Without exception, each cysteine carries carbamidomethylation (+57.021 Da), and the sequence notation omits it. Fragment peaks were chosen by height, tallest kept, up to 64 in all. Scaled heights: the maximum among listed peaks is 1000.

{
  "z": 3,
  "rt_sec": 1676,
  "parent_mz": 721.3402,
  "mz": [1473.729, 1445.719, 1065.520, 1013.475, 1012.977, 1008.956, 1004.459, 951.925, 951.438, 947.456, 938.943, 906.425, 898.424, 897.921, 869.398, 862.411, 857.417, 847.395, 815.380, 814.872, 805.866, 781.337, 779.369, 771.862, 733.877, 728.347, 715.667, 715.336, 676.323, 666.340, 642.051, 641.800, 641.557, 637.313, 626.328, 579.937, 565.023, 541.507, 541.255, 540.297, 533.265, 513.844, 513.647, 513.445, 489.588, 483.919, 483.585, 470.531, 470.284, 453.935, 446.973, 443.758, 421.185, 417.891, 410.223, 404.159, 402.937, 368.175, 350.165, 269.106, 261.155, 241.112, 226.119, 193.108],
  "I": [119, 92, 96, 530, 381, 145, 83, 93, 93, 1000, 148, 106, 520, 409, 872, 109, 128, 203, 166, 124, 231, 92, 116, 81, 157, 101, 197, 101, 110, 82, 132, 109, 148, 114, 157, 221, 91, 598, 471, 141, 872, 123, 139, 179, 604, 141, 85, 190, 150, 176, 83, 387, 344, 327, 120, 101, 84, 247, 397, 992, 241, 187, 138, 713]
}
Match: HMVTHTGVRAYQCSICNK
Match confidence: very high, 99%
Modified residues: only the fixed ones; Molecular formula: C89H144N30O27S3; Calculated monoisotopic mass: 2160.9979 Da; Precursor mass error: +0.4 ppm; Intensity explained: 44%; Cleavages seen: 9 of 17; From protein: Zinc finger and BTB domain-containing protein 20 (ZBTB20, Q9HC78); Position in protein: 624-641; Measured neutral mass: 2160.999 Da
Labelled peaks: 241.112: a2; 261.155: y2; 269.106: b2; 350.165: b3-H2O; 368.175: b3; 404.159: y3-NH3; 421.185: y3; 715.336: precursor-H2O^3; 715.667: precursor-NH3^3; 728.347: y12^2; 781.337: y6; 805.866: b14-H2O^2; 814.872: b14^2; 815.380: b14^2 M+1; 847.395: y14^2; 862.411: b15-H2O^2; 897.921: y15^2; 898.424: y15^2 M+1; 938.943: y16-NH3^2; 947.456: y16^2; 951.438: b16^2; 1004.459: y17-NH3^2; 1012.977: y17^2; 1013.475: y17^2 M+1

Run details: The biological source of the sample is Homo sapiens. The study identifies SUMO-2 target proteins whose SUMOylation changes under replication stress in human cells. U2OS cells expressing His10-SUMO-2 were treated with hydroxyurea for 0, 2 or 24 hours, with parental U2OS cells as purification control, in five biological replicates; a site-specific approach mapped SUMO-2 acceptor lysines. Experimental condition: strain: U2OS; treatment: hydroxyurea; time: 2 h; extract: His10-SUMO-2 conjugate purification (denaturing). Protein digestion was performed with trypsin. Which fragmentation method? HCD.